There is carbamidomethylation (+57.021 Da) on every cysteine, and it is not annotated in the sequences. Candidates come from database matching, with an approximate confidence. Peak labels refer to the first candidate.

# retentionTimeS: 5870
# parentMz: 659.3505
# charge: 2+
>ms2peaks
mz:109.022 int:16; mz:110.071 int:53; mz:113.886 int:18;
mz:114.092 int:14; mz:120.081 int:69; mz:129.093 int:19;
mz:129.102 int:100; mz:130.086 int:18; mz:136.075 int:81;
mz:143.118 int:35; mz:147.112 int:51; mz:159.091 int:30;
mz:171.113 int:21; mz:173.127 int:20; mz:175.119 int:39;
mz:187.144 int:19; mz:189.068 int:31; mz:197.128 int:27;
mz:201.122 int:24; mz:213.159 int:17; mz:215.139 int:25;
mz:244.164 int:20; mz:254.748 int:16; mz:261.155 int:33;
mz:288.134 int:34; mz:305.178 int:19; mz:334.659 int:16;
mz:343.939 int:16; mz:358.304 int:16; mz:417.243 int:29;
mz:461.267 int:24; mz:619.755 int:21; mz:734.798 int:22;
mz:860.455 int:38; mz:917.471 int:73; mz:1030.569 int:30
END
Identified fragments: y(1) +K = 147.112, y(7) = 860.455, y(8) +G = 917.471, y(9) +I = 1030.569, b(2) +GM = 189.068, b(3) +V = 288.134, y(1)-H2O = 129.102, y(1)-NH3 = 130.086
Proposed sequence: GMVIGPTCLLEK
Confidence in the match: high, 90%
Not ruled out: none
Modifications: only the fixed ones; Theoretical neutral mass: 1316.6832 Da; Precursor error: +2.4 ppm; Explained intensity: 33%; Backbone bonds with an ion: 5 of 11; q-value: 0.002; Taxon: Bacillus atrophaeus; Observed mass: 1316.686 Da

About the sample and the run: This sample is of Bacillus atrophaeus ATCC 9372 origin. Conditions of this sample: strain: ATCC 9372; material: spores; extract: SDS-PAGE single band, trypsin digest. For digestion, trypsin was used. Instrument = Q Exactive HF.